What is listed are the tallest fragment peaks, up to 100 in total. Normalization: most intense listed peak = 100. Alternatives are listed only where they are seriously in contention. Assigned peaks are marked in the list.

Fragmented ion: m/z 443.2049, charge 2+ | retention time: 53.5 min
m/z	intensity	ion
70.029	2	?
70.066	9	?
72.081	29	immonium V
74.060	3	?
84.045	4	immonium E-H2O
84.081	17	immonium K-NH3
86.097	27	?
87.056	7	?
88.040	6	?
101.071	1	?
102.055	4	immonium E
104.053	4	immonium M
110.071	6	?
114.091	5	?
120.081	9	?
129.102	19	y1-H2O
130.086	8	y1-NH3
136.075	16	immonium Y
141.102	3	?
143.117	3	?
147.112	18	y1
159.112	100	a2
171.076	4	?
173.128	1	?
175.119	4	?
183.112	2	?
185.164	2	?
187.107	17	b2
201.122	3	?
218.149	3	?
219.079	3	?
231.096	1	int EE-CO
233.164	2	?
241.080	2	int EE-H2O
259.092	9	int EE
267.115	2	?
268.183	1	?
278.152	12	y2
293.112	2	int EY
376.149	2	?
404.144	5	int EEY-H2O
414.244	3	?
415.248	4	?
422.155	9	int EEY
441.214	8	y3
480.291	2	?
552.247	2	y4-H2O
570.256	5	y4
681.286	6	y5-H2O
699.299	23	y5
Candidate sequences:
1. SVEEYMK - 0.99
Molecular formula: C38H60N8O14S; Precursor error: +0.3 ppm; Protein: Nucleolar GTP-binding protein 2 (NOG2, P53742); Protein positions: 241-247; Protein's organism: Saccharomyces cerevisiae

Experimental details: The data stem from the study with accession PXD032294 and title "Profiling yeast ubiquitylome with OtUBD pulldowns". The sample was obtained from Saccharomyces cerevisiae. The study tests an affinity resin built from a high-affinity ubiquitin-binding domain (OtUBD) for enriching ubiquitylated proteins from budding yeast lysates. One experiment compares OtUBD resin with a control resin under native and denaturing lysis. A second compares OtUBD-enriched ubiquitylomes of wild-type yeast with E3 ligase deletion strains (bre1Δ, pib1Δ) by label-free quantitation. Sample details: material: whole cell lysate, affinity pulldown eluate; medium: YPD; time: mid-exponential phase. The digesting enzyme was trypsin. These spectra were measured on Q Exactive.